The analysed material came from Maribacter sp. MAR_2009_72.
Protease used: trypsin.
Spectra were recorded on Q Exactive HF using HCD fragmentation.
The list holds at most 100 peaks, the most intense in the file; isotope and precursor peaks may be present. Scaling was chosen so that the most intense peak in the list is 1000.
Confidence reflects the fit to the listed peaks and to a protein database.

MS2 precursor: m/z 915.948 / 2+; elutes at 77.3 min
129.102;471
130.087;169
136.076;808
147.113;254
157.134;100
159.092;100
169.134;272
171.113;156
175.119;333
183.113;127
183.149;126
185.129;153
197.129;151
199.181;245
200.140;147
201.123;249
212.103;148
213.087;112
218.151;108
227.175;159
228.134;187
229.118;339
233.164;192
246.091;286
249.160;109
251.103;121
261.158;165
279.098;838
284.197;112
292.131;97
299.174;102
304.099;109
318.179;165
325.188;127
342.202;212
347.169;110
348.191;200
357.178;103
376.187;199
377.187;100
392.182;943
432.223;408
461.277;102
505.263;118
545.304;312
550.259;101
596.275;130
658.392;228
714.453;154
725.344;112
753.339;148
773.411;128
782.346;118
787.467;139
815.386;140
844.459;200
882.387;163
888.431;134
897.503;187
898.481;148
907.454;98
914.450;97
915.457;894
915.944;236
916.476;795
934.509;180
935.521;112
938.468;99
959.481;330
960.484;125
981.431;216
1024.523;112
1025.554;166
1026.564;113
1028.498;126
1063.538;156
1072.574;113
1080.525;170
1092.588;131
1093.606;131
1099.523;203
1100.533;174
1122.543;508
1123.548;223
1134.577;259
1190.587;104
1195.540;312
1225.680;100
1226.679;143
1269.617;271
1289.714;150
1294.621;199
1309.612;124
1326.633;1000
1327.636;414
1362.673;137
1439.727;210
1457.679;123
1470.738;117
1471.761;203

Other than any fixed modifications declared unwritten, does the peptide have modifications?
The answer is no.

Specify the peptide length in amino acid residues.
Residue count: 16.

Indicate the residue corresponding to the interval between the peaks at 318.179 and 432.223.
Difference 114.044, in line with asparagine (N) (residue mass 114.043).

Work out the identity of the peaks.
129.102: y1-H2O
130.087: y1-NH3
136.076: Y immonium
147.113: y1
251.103: a2
261.158: y2
279.098: b2
284.197: internal LIG
318.179: y3
342.202: internal DLI
392.182: b3
432.223: y4
505.263: b4
545.304: y5
658.392: y6
773.411: y7
844.459: y8
907.454: prec-NH3++
915.944: prec++
959.481: y9
960.484: y9 iso1
1122.543: y10
1123.548: y10 iso1
1269.617: y11
1309.612: y12-NH3
1326.633: y12
1327.636: y12 iso1
1439.727: y13

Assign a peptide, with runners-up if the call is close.
YDLIGFYDADIINGNK - 0.99